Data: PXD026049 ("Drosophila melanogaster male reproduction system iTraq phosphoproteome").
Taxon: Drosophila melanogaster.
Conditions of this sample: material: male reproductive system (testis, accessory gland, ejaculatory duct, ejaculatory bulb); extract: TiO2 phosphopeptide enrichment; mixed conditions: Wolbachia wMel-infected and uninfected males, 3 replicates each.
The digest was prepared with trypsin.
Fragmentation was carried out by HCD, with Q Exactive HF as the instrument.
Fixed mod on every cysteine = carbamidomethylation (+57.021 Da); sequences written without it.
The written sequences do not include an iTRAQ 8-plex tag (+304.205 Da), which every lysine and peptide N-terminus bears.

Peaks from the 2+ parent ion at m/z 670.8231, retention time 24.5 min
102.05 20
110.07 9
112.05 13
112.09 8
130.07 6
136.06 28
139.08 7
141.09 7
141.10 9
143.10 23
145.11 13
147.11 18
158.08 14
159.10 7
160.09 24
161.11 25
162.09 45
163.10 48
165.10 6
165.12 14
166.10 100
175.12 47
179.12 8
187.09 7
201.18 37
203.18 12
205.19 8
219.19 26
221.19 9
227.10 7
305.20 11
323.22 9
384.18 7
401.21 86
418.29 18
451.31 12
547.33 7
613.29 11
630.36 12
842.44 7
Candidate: LET[+79.9663]PDPER
Assignment confidence: 99%
Mods: phosphorylation on T3
Molecular formula: C47[13C]7H90N14[15N]O22P
Calculated monoisotopic mass: 1339.6328 Da
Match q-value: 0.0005
Protein: LD28549p (Dmel\CG10973, Q95RI2)
Residues: 34-41
Protein's organism: Drosophila melanogaster
Residues whose order the peaks leave open: P4-D5, P6-E7
Ions assigned: 102.05 -> Imm-E; 112.09 -> Imm-R-NH3; 175.12 -> y1; 384.18 -> y3-NH3; 401.21 -> y3; 418.29 -> b1; 547.33 -> b2; 613.29 -> y5; 842.44 -> b5-H3PO4